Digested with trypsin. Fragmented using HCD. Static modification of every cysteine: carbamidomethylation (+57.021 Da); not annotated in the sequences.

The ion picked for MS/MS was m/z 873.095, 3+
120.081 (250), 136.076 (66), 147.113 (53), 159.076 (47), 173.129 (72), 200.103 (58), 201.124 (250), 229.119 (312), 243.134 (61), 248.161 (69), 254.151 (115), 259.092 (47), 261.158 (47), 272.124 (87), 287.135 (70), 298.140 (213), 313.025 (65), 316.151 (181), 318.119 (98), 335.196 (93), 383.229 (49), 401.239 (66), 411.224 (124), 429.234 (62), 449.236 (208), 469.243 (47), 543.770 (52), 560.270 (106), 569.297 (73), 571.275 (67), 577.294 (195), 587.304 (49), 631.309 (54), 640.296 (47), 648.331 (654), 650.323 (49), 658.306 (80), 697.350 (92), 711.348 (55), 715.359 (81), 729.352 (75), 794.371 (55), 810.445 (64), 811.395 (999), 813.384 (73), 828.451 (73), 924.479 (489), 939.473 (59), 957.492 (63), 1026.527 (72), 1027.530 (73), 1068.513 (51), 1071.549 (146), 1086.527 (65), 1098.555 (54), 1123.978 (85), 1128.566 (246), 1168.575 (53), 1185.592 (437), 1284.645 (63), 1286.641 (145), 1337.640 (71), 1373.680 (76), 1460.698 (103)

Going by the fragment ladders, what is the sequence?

With m/z 873.095 and charge 3+, the precursor has a neutral mass of 2616.263 Da.

Series: y; read from: C-terminus; start: water plus a proton (19.018):
y1 147.113: +128.095 = K
y2 248.161: +101.048 = T
y3 335.196: +87.035 = S
y4 449.236: +114.040 = N
y5 577.294: +128.058 = Q
y6 648.331: +71.037 = A
y7 811.395: +163.064 = Y
y8 924.479: +113.084 = L/I
y9 1071.549: +147.070 = F
y10 1128.566: +57.017 = G
y11 1185.592: +57.026 = G
y12 1286.641: +101.049 = T
y13 1373.680: +87.039 = S
y14 1460.698: +87.018 = S
Step from the last y ion to MH+: 1156.57 = a gap that this step does not resolve

b series (read from the N-terminus; start 1.007, a proton):
b2 229.119: +228.112 = possibly D + L/I, or E + V, or M + P (order not shown)
b3 316.151: +87.032 = S
b4 429.234: +113.083 = L/I
b6 587.304: +158.070 = possibly A + S, or G + T (order not shown)
b7 715.359: +128.055 = Q
b8 828.451: +113.092 = L/I
b9 957.492: +129.041 = E
b10 1086.527: +129.035 = E

b 1086.527 plus y 1460.698 differs from the neutral mass plus two protons by 71.05 = A

These steps get as far as [228.112]SL[158.070]QLEEASSTGGFLYAQNSTK, leaving the gaps open. L = Leu or Ile.

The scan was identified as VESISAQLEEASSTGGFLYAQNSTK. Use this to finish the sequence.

228.112 = VE (calculated 228.111)
158.070 = SA (calculated 158.069)
Calculated mass 2616.256 Da; observed 2616.263 Da.

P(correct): 0.99
Peak labels: 120.081 = immonium F, 136.076 = immonium Y, 147.113 = y1, 159.076 = internal-SA, 200.103 = internal-AQ, 201.124 = a2, 229.119 = b2, 243.134 = internal-LE, 248.161 = y2, 259.092 = internal-EE, 261.158 = internal-FL, 287.135 = internal-SAQ, 298.140 = b3-H2O, 316.151 = b3, 335.196 = y3, 401.239 = a4, 411.224 = b4-H2O, 429.234 = b4, 449.236 = y4, 560.270 = y5-NH3, 569.297 = b6-H2O, 577.294 = y5, 587.304 = b6, 631.309 = y6-NH3, 648.331 = y6, 697.350 = b7-H2O, 715.359 = b7, 794.371 = y7-NH3, 811.395 = y7, 828.451 = b8, 924.479 = y8, 939.473 = b9-H2O, 957.492 = b9, 1068.513 = b10-H2O, 1071.549 = y9, 1086.527 = b10, 1128.566 = y10, 1168.575 = y11-NH3, 1185.592 = y11, 1286.641 = y12, 1373.680 = y13, 1460.698 = y14